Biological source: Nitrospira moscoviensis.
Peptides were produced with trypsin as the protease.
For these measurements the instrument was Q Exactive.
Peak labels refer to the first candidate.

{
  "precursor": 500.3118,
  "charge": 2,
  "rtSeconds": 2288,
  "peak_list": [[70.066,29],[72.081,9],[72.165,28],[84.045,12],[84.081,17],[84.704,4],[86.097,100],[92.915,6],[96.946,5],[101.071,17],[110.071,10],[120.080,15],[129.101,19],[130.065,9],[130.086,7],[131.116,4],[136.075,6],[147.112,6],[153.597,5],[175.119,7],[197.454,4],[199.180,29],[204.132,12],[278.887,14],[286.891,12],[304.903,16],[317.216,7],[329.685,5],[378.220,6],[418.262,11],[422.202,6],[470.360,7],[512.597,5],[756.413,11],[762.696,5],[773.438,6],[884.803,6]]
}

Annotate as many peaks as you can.
147.112 is y1 +K; 204.132 is y2 +G; 317.216 is y3 +L; 418.262 is y4 +T; 773.438 is y7 +QQV; 129.101 is y1-H2O; 130.086 is y1-NH3; 756.413 is y7-NH3; 378.220 is y7-H2O++; 199.180 is a2; 72.081 is Imm-V; 84.045 is Imm-Q-NH3; 84.081 is Imm-K-NH3; 86.097 is Imm-L/I; 101.071 is Imm-Q

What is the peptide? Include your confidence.
LLQQVTLGK
Probability: 99%
Also possible: none in contention

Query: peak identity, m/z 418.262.
That's y4 at m/z 418.262, in other words the last 4 residues (TLGK), charge 1+.

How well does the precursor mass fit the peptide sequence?
The calculated m/z equals 500.3135; accordingly, the error equals -3.4 ppm.

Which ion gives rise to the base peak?
mz=86.097; ion=Imm-L/I; description=the immonium ion of leucine or isoleucine

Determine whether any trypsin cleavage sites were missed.
Count: 0.